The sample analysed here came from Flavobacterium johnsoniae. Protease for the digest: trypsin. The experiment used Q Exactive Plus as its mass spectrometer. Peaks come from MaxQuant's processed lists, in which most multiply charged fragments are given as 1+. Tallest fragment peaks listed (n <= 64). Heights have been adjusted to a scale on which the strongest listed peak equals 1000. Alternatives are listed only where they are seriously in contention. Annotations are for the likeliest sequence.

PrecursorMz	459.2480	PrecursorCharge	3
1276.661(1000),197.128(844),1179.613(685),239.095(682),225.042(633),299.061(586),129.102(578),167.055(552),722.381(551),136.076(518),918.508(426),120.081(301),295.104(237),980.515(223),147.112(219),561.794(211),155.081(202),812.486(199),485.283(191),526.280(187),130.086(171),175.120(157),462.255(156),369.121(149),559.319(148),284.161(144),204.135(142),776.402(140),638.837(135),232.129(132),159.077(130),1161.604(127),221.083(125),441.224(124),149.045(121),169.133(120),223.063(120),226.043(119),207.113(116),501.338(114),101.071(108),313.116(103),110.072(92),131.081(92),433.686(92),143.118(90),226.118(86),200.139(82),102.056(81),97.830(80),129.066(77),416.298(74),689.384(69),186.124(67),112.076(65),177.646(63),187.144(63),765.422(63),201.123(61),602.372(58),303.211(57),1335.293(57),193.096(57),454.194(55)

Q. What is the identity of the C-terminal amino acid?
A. It is arginine (R).

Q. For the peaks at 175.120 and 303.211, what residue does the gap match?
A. The gap equals 128.091 and corresponds to lysine (K), which has a residue mass of 128.095.

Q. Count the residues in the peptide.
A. Number of residues: 13.

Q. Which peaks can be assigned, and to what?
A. {"175.120": "y1 +R", "303.211": "y2 +K", "416.298": "y3 +I", "602.372": "y4 +E(+57.02)", "765.422": "y5 +Y", "462.255": "y7^2+ +GT", "980.515": "y8 +G", "526.280": "y9^2+ +A", "561.794": "y10^2+ +A", "1179.613": "y11 +G", "1276.661": "y12 +P", "638.837": "y12^2+", "197.128": "b2 +VP", "200.139": "y3-NH3^2+", "1161.604": "y11-H2O", "169.133": "a2", "226.118": "internal PGA", "136.076": "imm(Y)"}

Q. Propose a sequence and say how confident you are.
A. VPGAAGGTYE(+57.02)IKR
Confidence in the match: 90%

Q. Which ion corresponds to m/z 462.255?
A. mz=462.255; ion=y7^2+; description=the last 7 residues (GTYEIKR), charge 2+

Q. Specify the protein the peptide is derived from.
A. Beta-glucosidase (SAMN05444388_104193, A0A1M5MJ24), residues 105 to 117.

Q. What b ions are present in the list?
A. b2.